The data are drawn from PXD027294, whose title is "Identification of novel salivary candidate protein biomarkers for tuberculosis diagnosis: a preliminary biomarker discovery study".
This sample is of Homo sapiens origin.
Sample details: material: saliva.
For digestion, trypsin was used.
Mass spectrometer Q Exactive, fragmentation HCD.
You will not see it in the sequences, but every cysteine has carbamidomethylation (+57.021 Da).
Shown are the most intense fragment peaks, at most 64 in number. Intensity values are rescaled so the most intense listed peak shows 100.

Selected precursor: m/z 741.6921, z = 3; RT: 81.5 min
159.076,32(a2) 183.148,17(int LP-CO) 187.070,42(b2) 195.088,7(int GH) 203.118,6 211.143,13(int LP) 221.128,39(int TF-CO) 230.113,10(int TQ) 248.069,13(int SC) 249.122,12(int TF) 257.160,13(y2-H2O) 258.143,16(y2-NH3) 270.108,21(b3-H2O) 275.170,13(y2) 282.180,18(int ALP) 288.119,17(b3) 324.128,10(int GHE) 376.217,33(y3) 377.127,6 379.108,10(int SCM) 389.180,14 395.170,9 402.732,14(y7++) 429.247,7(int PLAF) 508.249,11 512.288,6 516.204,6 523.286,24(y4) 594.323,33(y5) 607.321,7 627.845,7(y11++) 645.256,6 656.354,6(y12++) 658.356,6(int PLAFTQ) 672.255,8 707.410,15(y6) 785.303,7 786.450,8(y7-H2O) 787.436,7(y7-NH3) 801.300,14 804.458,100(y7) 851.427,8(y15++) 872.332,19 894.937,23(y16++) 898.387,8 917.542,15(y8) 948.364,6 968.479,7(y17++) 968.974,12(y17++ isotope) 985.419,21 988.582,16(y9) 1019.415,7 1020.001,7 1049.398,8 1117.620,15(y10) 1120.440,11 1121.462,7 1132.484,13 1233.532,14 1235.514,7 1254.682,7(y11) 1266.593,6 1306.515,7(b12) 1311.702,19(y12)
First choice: GETFSCMVGHEALPLAFTQK
Match confidence: 0.99
Chemical formula: C98H151N25O30S2
Theoretical neutral mass: 2222.0500 Da
Mass error: +2.0 ppm
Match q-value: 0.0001
Measured neutral mass: 2222.054 Da